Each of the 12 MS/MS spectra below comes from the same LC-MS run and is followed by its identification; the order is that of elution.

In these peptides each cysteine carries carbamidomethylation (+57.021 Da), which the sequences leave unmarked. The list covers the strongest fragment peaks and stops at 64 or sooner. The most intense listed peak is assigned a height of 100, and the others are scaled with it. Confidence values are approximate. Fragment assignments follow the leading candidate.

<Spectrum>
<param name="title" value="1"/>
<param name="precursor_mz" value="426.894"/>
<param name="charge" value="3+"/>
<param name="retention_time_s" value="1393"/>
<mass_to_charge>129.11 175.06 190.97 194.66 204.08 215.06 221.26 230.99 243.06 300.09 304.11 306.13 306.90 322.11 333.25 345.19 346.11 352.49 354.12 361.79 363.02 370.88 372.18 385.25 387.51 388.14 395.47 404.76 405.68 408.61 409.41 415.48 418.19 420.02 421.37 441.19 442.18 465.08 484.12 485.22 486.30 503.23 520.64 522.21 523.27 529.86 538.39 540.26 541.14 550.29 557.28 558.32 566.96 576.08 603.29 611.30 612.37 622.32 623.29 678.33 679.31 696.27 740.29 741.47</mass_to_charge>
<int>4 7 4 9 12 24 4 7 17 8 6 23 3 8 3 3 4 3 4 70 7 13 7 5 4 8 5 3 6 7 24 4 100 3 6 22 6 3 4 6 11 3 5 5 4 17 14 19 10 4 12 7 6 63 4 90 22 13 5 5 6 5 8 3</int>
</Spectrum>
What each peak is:
* 361.79 = y_7++
* 576.08 = y_11++
* 540.26 = y_10++ or b_5-NH3
* 538.39 = b_10++
* 204.08 = y_2
* 557.28 = b_5
Call: KALEDGGFKEGK (0.99)
Matched intensity: 23%
Protein: Putative ABC transport system substrate-binding protein (HNR31_001954, A0A7W0BY26)
Organism: Thermaerobacillus caldiproteolyticus

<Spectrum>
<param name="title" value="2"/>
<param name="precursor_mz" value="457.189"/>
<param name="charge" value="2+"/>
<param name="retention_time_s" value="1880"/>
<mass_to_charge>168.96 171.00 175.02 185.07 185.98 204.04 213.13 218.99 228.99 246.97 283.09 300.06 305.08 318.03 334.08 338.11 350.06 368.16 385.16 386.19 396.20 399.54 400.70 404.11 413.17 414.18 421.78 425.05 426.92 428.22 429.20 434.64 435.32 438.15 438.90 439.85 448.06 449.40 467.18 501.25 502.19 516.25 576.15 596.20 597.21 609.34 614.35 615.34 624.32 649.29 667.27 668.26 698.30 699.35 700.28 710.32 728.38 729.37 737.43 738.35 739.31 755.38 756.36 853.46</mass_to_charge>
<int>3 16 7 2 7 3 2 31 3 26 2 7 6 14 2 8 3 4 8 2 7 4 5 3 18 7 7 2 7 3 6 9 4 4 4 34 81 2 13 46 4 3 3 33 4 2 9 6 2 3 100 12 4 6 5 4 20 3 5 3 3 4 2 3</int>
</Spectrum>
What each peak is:
* 667.27 = y_5
* 448.06 = precursor-H2O++
* 596.20 = y_4
* 218.99 = a_2
* 246.97 = b_2
* 318.03 = b_3
* 467.18 = y_3
* 668.26 = y_5 iso1
* 338.11 = y_2
* 300.06 = b_3-H2O
* 175.02 = y_1
* 597.21 = y_4 iso1
* 649.29 = y_5-H2O
* 576.15 = b_5
* 228.99 = b_2-H2O
Call: DMAEEYR (0.99)
Matched intensity: 52%
Protein: Elongation factor G (fusA, A0A7V9ZAA2)
Organism: Thermaerobacillus caldiproteolyticus

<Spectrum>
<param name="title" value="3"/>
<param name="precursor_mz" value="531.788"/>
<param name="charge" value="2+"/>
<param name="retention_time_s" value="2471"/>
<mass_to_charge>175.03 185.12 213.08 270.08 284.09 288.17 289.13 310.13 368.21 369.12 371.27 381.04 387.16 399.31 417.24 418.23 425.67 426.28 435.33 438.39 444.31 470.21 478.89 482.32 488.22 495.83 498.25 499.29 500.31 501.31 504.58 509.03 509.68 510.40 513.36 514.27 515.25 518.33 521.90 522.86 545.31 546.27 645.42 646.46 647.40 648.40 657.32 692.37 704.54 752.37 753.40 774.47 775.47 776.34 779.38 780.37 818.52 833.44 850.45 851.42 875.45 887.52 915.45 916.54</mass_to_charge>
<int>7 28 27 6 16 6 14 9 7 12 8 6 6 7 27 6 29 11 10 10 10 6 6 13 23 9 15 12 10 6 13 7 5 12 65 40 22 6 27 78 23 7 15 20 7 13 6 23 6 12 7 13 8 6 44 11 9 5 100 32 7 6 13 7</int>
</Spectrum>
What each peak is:
* 850.45 = y_8
* 522.86 = precursor-H2O++
* 779.38 = y_7
* 851.42 = y_8 iso1
* 425.67 = y_8++
* 185.12 = a_2
* 213.08 = b_2
* 417.24 = y_4
* 692.37 = y_6
* 545.31 = y_5
* 646.46 = b_6
* 284.09 = b_3
* 289.13 = y_3
* 774.47 = b_7
* 482.32 = y_9++
* 780.37 = y_7 iso1
* 775.47 = b_7 iso1
* 371.27 = b_4
* 546.27 = y_5 iso1
* 175.03 = y_1
* 647.40 = b_6 iso1
* 399.31 = y_4-H2O
* 418.23 = y_4 iso1
* 518.33 = b_5
* 833.44 = y_8-NH3
Call: VIASFQQGGR (0.99)
Matched intensity: 54%
Protein: N-acetylmuramic acid 6-phosphate etherase (murQ, A0A7V9Z8R3)
Organism: Thermaerobacillus caldiproteolyticus

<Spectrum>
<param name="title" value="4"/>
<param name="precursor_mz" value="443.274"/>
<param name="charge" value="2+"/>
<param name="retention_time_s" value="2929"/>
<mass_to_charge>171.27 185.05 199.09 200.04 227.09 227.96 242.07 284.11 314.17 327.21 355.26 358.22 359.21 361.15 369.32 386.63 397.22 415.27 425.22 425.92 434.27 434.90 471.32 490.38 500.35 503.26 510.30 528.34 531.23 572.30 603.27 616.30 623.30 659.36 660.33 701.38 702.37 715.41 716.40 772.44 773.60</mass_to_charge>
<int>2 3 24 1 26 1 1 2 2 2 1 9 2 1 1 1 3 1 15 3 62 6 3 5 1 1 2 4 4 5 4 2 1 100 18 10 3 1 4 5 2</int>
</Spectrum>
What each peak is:
* 659.36 = y_7
* 434.27 = precursor-H2O++
* 227.09 = b_2
* 199.09 = a_2
* 660.33 = y_7 iso1
* 358.22 = y_4
* 572.30 = y_6
* 772.44 = y_8
* 528.34 = b_5
* 397.22 = b_4-H2O
* 471.32 = y_5
* 314.17 = b_3
* 773.60 = y_8 iso1
* 359.21 = y_4 iso1
* 415.27 = b_4
Call: ILSTIPGGK (0.99)
Matched intensity: 77%
Protein: Major intracellular serine protease (HNR31_003402, A0A7V9Z9R1)
Organism: Thermaerobacillus caldiproteolyticus

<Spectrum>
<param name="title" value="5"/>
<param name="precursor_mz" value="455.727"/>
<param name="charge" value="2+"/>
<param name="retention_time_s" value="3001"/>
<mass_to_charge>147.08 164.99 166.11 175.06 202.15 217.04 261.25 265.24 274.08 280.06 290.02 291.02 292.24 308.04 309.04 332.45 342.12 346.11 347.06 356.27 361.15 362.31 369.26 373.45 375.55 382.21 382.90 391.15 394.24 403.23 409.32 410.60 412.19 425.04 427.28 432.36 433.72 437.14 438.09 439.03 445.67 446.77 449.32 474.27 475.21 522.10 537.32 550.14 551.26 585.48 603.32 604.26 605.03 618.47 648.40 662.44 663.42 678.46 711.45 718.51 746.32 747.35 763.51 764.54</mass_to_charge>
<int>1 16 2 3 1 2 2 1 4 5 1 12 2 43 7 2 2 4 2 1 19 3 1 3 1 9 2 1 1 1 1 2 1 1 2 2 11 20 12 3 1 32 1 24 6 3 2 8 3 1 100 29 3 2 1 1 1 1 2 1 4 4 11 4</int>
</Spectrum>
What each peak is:
* 603.32 = y_5
* 308.04 = b_2
* 446.77 = precursor-H2O++
* 604.26 = y_5 iso1
* 474.27 = y_4
* 437.14 = b_3
* 361.15 = y_3
* 291.02 = b_2-NH3
* 763.51 = y_6
* 382.21 = y_6++
* 550.14 = b_4
* 475.21 = y_4 iso1
* 280.06 = a_2
* 764.54 = y_6 iso1
* 274.08 = y_2
* 746.32 = y_6-NH3
* 362.31 = y_3 iso1
* 522.10 = a_4
* 175.06 = y_1
* 551.26 = b_4 iso1
Call: FCEISVR (0.99)
Matched intensity: 75%
Protein: Uncharacterized protein (TIGR00255 family) (HNR31_000819, A0A7V9Z4U1)
Organism: Thermaerobacillus caldiproteolyticus

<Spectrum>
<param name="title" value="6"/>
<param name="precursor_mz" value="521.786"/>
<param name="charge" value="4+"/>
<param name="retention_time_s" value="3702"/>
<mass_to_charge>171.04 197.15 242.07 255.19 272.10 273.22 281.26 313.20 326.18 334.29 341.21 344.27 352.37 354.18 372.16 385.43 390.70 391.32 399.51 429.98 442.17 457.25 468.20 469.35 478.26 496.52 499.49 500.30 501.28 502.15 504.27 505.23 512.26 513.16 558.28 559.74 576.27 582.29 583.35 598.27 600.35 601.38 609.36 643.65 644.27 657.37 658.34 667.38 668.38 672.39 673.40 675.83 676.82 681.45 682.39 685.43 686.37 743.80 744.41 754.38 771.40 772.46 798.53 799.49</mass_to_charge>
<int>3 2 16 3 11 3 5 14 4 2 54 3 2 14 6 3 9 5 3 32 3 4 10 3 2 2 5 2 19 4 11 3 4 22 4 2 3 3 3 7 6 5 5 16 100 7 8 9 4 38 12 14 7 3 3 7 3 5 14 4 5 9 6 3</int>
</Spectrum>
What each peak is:
* 644.27 = y_11++
* 429.98 = y_11+++
* 513.16 = y_4-NH3 or b_15-H2O+++
* 667.38 = b_7-H2O
* 658.34 = y_5
* 685.43 = b_7
* 598.27 = b_6
* 798.53 = b_8
* 686.37 = b_7 iso1
* 799.49 = b_8 iso1
Call: KVAEAVSLPASEEDKEILR (0.90)
Matched intensity: 32%
Protein: Peptide deformylase (def, A0A7V9Z562)
Organism: Thermaerobacillus caldiproteolyticus

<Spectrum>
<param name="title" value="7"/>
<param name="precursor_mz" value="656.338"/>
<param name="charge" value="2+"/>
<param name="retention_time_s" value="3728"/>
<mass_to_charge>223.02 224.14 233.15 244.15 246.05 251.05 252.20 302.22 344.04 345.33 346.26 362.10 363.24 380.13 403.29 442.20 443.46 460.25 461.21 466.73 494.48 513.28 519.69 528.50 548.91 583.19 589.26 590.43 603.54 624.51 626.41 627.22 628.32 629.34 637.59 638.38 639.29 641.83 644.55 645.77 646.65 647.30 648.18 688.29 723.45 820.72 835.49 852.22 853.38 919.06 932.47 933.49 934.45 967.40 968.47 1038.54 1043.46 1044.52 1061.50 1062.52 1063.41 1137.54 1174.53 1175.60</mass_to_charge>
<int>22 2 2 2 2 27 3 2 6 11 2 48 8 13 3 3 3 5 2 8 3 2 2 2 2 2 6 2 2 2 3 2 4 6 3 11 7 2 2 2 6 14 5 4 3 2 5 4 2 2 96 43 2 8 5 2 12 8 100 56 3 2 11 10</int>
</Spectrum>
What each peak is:
* 1061.50 = y_9
* 932.47 = y_8
* 1062.52 = y_9 iso1
* 362.10 = b_3-H2O or b_6++
* 933.49 = y_8 iso1
* 251.05 = b_2
* 223.02 = a_2
* 647.30 = precursor-H2O++
* 380.13 = b_3
* 1043.46 = y_9-H2O
* 1174.53 = y_10
* 345.33 = y_3
* 1175.60 = y_10 iso1
* 967.40 = b_8
* 466.73 = y_8++
* 589.26 = y_5
* 835.49 = y_7
* 460.25 = y_4
* 968.47 = b_8 iso1
* 688.29 = y_6
* 723.45 = b_6
* 442.20 = y_4-H2O
* 1137.54 = b_10
* 590.43 = y_5 iso1
* 461.21 = y_4 iso1
* 1038.54 = b_9
* 233.15 = b_2-H2O
Call: HIEPFVEDAVR (0.99)
Matched intensity: 80%
Protein: Coproporphyrin III ferrochelatase (cpfC, A0A7W0BZU6)
Organism: Thermaerobacillus caldiproteolyticus

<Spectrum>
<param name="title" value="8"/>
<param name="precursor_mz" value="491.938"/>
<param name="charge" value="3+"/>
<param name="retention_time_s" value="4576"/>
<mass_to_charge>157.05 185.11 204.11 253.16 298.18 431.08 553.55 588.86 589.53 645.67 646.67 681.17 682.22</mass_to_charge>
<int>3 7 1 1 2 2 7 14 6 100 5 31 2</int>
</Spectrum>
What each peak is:
* 645.67 = y_12++
* 681.17 = y_13++
* 588.86 = y_11++
* 185.11 = b_2
* 553.55 = y_10++
* 157.05 = a_2
* 298.18 = b_3
* 204.11 = y_2
Call: IALAMIEAAEKEGK (0.90)
Matched intensity: 91%
Protein: Cysteine synthase (HNR31_003544, A0A7W0BZF2)
Organism: Thermaerobacillus caldiproteolyticus

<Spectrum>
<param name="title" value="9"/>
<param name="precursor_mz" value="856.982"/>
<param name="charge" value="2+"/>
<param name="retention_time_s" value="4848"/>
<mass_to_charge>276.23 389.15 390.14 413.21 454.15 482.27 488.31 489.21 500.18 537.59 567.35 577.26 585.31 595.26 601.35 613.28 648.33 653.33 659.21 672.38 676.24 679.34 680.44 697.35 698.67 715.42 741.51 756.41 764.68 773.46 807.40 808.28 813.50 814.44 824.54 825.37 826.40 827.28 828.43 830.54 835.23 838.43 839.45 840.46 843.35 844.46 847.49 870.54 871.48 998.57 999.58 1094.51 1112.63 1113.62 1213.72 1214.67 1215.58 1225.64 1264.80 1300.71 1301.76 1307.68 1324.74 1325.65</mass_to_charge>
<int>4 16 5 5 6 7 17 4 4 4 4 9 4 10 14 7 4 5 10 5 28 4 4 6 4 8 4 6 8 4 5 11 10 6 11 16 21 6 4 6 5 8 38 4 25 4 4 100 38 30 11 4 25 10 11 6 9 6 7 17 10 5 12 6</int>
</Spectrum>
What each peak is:
* 870.54 = y_8
* 871.48 = y_8 iso1
* 998.57 = y_9
* 843.35 = b_8
* 1112.63 = y_10
* 826.40 = b_8-NH3
* 1300.71 = y_12
* 488.31 = y_4
* 825.37 = b_8-H2O
* 389.15 = y_3
* 601.35 = b_6 or y_5
* 1324.74 = b_13
* 1213.72 = y_11
* 999.58 = y_9 iso1
* 1113.62 = y_10 iso1
* 1301.76 = y_12 iso1
* 482.27 = b_5-H2O
* 1325.65 = b_13 iso1
* 1225.64 = b_12
* 827.28 = b_8-NH3 iso1
* 697.35 = b_7-H2O
* 1214.67 = y_11 iso1
* 413.21 = b_4
* 672.38 = y_6
* 1307.68 = b_13-NH3
* 390.14 = y_3 iso1
* 773.46 = y_7
* 844.46 = b_8 iso1
* 489.21 = y_4 iso1
* 500.18 = b_5
* 276.23 = y_2
* 1094.51 = b_11-H2O
Call: LAVESTNQPTALVLTR (0.99)
Matched intensity: 64%
Protein: Transketolase (HNR31_003258, A0A7V9Z9A5)
Organism: Thermaerobacillus caldiproteolyticus

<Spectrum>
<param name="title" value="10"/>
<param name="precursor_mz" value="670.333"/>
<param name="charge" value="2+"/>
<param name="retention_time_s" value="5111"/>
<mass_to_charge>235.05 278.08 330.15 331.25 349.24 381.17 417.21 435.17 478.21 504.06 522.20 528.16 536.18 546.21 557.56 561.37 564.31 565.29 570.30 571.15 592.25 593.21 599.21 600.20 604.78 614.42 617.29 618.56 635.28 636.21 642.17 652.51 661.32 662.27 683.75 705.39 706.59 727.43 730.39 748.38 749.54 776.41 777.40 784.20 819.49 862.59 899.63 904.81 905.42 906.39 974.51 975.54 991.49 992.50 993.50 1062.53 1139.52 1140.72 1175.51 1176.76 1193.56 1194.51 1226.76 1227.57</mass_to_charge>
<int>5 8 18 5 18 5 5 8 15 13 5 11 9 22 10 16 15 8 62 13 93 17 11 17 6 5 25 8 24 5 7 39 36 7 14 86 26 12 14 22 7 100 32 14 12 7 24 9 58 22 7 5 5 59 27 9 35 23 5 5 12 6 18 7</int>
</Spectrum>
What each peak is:
* 776.41 = y_7
* 592.25 = y_5
* 705.39 = y_6
* 570.30 = y_10++
* 992.50 = y_9
* 905.42 = y_8
* 661.32 = precursor-H2O++
* 1139.52 = y_10
* 777.40 = y_7 iso1
* 993.50 = y_9 iso1
* 706.59 = y_6 iso1
* 617.29 = b_6-H2O
* 635.28 = b_6
* 906.39 = y_8 iso1
* 546.21 = b_5-H2O
* 748.38 = b_7
* 330.15 = b_3-H2O
* 349.24 = y_3
* 593.21 = y_5 iso1
* 564.31 = b_5
* 478.21 = y_4
* 730.39 = b_7-H2O
* 1193.56 = b_11
* 1062.53 = b_10
* 278.08 = y_2
* 435.17 = b_4
* 565.29 = b_5 iso1
* 862.59 = b_8
* 749.54 = b_7 iso1
* 1194.51 = b_11 iso1
* 604.78 = y_11-H2O++
* 417.21 = b_4-H2O
* 636.21 = b_6 iso1
* 1175.51 = b_11-H2O
* 991.49 = b_9
Call: ISFSEAINEAMK (0.99)
Matched intensity: 73%
Protein: Pyruvate dehydrogenase E1 component beta subunit (HNR31_002865, A0A7W0BZX4)
Organism: Thermaerobacillus caldiproteolyticus

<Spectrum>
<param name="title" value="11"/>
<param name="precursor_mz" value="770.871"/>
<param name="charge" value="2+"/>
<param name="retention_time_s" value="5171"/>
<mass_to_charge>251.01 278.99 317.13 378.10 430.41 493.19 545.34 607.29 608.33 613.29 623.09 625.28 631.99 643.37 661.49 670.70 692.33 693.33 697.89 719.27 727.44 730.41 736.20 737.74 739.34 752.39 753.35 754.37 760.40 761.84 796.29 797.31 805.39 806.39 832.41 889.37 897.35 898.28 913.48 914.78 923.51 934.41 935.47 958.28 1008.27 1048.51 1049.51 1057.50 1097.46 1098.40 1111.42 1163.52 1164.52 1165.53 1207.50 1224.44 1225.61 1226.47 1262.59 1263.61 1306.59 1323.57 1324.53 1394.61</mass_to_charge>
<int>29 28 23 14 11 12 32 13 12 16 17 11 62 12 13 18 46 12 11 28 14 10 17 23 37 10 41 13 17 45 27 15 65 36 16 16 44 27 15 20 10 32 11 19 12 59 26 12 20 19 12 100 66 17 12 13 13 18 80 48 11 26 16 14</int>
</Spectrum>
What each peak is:
* 1163.52 = y_10
* 1262.59 = y_11
* 1164.52 = y_10 iso1
* 805.39 = y_7
* 631.99 = y_11++
* 1048.51 = y_9
* 1263.61 = y_11 iso1
* 692.33 = y_6
* 761.84 = precursor-H2O++
* 806.39 = y_7 iso1
* 934.41 = y_8
* 545.34 = y_5
* 251.01 = a_2
* 278.99 = b_2
* 719.27 = b_6-NH3
* 1049.51 = y_9 iso1
* 1323.57 = b_11
* 317.13 = y_3
* 736.20 = b_6
* 1324.53 = b_11 iso1
* 832.41 = b_7-NH3
* 1394.61 = b_12
* 378.10 = b_3
* 1224.44 = b_10
* 607.29 = b_5
* 1225.61 = b_10 iso1
* 693.33 = y_6 iso1
* 493.19 = b_4
* 1207.50 = b_10-NH3
* 1111.42 = b_9
* 1306.59 = b_11-NH3
* 430.41 = y_4
* 935.47 = y_8 iso1
Call: FMVDNELM[Oxidation]DLVAK (0.99)
Matched intensity: 64%
Protein: M3 family oligoendopeptidase (HNR31_001020, A0A7V9Z563)
Organism: Thermaerobacillus caldiproteolyticus

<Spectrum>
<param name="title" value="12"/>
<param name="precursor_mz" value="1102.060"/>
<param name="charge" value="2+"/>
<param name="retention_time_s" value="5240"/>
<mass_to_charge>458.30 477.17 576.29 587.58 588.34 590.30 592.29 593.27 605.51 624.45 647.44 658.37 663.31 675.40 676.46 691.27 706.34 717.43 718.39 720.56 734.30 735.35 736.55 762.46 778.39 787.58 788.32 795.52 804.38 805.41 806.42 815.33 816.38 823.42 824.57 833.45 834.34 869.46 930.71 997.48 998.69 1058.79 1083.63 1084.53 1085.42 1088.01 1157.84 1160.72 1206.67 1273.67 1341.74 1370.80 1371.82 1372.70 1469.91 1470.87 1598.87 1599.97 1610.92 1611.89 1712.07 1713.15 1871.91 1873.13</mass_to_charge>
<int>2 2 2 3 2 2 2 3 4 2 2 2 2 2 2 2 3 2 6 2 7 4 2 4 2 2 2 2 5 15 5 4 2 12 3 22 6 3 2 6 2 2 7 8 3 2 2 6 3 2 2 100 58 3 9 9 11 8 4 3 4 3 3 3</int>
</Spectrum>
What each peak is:
* 1370.80 = y_12
* 1371.82 = y_12 iso1
* 833.45 = b_8
* 805.41 = a_8
* 1598.87 = y_14
* 1470.87 = y_13 iso1
* 1469.91 = y_13
* 1599.97 = y_14 iso1
* 734.30 = b_7
* 834.34 = b_8 iso1
* 997.48 = y_9
* 1160.72 = y_10
* 735.35 = b_7 iso1
* 605.51 = b_6
* 1712.07 = y_15
* 1610.92 = b_14
* 1611.89 = b_14 iso1
* 869.46 = y_8
* 1871.91 = b_17
* 1713.15 = y_15 iso1
* 593.27 = y_6
* 1206.67 = b_11
* 717.43 = b_7-NH3
* 576.29 = y_6-NH3
Call: AAADYLEVPLYQYLGGFNAK (0.99)
Matched intensity: 71%
Protein: Enolase (eno, A0A7W0BZ67)
Organism: Thermaerobacillus caldiproteolyticus

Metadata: The sample is from Thermaerobacillus caldiproteolyticus. Secreted proteases of a thermophilic deep-sea hydrothermal vent bacterium were surveyed to understand its role in organic nitrogen degradation. The strain was grown in casein medium and the culture supernatant proteome was analysed in a single run. Experimental condition: strain: 1A02591; material: culture supernatant (secretome); medium: casein medium (0.3% casein, 0.2% yeast extract, artificial seawater, pH 7.5); time: 12 h growth at 55°C; extract: TCA/acetone precipitated proteins, trypsin digest; genome: JAEILW000000000. Proteolysis was carried out with trypsin. The instrument was LTQ Orbitrap Elite, and the fragmentation method was CID. Fragment m/z values are accurate only to about 0.5.